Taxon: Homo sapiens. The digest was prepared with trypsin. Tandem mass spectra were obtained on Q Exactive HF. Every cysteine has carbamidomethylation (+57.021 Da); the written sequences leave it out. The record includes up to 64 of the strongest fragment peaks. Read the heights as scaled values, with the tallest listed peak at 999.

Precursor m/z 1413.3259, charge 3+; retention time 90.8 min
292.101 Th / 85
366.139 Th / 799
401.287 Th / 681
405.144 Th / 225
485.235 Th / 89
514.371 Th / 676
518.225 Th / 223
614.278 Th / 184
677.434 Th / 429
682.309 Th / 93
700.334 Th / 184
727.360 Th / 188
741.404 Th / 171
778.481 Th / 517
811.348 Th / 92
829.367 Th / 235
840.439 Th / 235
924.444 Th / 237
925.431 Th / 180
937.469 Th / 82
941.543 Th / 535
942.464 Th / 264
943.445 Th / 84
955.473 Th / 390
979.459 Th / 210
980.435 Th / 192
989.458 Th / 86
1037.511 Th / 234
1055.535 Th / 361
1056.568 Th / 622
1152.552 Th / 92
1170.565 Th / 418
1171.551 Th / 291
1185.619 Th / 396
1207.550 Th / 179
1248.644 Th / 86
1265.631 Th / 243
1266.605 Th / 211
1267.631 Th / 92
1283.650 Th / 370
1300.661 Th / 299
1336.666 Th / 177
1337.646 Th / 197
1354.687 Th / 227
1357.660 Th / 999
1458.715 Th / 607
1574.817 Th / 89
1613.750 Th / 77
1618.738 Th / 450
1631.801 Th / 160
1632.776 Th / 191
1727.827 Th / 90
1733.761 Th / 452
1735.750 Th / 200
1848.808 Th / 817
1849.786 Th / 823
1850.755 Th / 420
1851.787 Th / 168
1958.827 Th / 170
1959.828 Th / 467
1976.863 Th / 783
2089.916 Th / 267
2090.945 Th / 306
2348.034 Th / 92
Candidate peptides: {"TNPTGTQELLDIANYLM(ox)EQIQDDCTGDEDYTYLILR": "firm"}
Modifications: oxidation on M17; Elemental formula: C181H281N45O68S2; Calculated mass: 4236.9355 Da; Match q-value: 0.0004; From protein: Apolipoprotein B-100 (APOB, P04114); Protein's organism: Homo sapiens
Fragment matches:
401.287 y(3)
514.371 y(4)
677.434 y(5)
778.481 y(6)
941.543 y(7)
1056.568 y(8)
1185.619 y(9)
1300.661 y(10)
1357.660 y(11)
1458.715 y(12)
1618.738 y(13)
1733.761 y(14)
1848.808 y(15)
1976.863 y(16)
2089.916 y(17)
700.334 b(7)
829.367 b(8)
942.464 b(9)
1055.535 b(10)
1170.565 b(11)
1283.650 b(12)
1354.687 b(13)
1631.801 b(15)
1958.827 y(16)-H2O
1959.828 y(16)-NH3
980.435 y(16)-NH3(2+)
682.309 b(7)-H2O
811.348 b(8)-H2O
924.444 b(9)-H2O
925.431 b(9)-NH3
1037.511 b(10)-H2O
1152.552 b(11)-H2O
1265.631 b(12)-H2O
1266.605 b(12)-NH3
1336.666 b(13)-H2O
1337.646 b(13)-NH3
1613.750 b(15)-H2O
1727.827 b(16)-NH3
405.144 internal M(ox)EQ
485.235 internal QIQD
518.225 internal LM(ox)EQ
614.278 internal PTGTQE